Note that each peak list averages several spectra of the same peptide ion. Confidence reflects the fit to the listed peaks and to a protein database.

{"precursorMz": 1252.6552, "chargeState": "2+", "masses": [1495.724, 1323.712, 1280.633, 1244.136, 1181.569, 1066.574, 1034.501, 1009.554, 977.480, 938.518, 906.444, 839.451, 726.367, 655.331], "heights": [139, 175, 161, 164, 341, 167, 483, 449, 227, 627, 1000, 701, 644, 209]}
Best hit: VIEAGANAIVAGSAVFGAPDYAEAIK (90%)
Modified residues: none
Residues the ladder does not order: V1-N7, S13-A14, P19-K26
Peaks accounted for: [(655.331, "b7"), (726.367, "b8"), (839.451, "b9"), (906.444, "y8"), (938.518, "b10"), (977.480, "y9"), (1009.554, "b11"), (1034.501, "y10"), (1066.574, "b12"), (1181.569, "y11"), (1244.136, "precursor-NH3++"), (1280.633, "y12"), (1323.712, "b15"), (1495.724, "y15")]

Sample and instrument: In terms of species, the sample is from Zea mays. The fragmentation method was CID.